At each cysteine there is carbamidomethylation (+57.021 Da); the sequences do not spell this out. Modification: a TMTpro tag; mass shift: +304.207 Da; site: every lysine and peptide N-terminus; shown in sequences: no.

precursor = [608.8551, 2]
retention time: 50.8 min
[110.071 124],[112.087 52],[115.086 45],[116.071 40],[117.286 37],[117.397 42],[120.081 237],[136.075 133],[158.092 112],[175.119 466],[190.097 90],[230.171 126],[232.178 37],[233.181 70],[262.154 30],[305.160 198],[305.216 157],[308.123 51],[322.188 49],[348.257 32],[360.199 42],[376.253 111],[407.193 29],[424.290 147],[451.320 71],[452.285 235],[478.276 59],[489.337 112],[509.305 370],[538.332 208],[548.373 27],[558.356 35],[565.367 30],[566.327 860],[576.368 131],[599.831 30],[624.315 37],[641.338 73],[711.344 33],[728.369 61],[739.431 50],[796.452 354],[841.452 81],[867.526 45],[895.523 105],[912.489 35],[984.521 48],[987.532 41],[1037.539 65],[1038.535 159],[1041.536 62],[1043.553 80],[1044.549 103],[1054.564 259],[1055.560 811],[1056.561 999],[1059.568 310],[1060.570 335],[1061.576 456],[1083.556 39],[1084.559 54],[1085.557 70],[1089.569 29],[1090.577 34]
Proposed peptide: ALSYGVFR (confident, 99%)
Mods: only the fixed ones
Formula: C51[13C]7H90N12[15N]2O14
Error: +1.6 ppm
Share of listed intensity explained: 30%
Bond coverage: 7 of 7
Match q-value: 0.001
From protein: Hypoxia up-regulated protein 1 (HYOU1, Q9Y4L1)
Protein's organism: Homo sapiens
Neutral mass: 1215.696 Da
Residues the ladder does not order: none
Identified fragments:
[110.071 124] n/a,[112.087 52] imm R-NH3,[115.086 45] n/a,[116.071 40] n/a,[117.286 37] n/a,[117.397 42] n/a,[120.081 237] imm F,[136.075 133] imm Y,[158.092 112] y1-NH3,[175.119 466] y1,[190.097 90] n/a,[230.171 126] n/a,[232.178 37] n/a,[233.181 70] n/a,[262.154 30] n/a,[305.160 198] y2-NH3,[305.216 157] whole tag,[308.123 51] internal-SYG,[322.188 49] y2,[348.257 32] a1,[360.199 42] n/a,[376.253 111] b1,[407.193 29] internal-SYGV,[424.290 147] n/a,[451.320 71] n/a,[452.285 235] n/a,[478.276 59] y4,[489.337 112] b2,[509.305 370] n/a,[538.332 208] n/a,[548.373 27] a3,[558.356 35] b3-H2O,[565.367 30] n/a,[566.327 860] n/a,[576.368 131] b3,[599.831 30] n/a,[624.315 37] y5-NH3,[641.338 73] y5,[711.344 33] y6-NH3,[728.369 61] y6,[739.431 50] b4,[796.452 354] b5,[841.452 81] y7,[867.526 45] a6,[895.523 105] b6,[912.489 35] n/a,[984.521 48] n/a,[987.532 41] n/a,[1037.539 65] n/a,[1038.535 159] n/a,[1041.536 62] n/a,[1043.553 80] n/a,[1044.549 103] n/a,[1054.564 259] n/a,[1055.560 811] n/a,[1056.561 999] n/a,[1059.568 310] n/a,[1060.570 335] n/a,[1061.576 456] n/a,[1083.556 39] n/a,[1084.559 54] n/a,[1085.557 70] n/a,[1089.569 29] n/a,[1090.577 34] n/a

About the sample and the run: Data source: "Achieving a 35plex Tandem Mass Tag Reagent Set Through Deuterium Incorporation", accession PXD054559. The sample under study is from Homo sapiens. Sample details: material: cells. The peptides result from digestion with trypsin. Precursors were fragmented using HCD.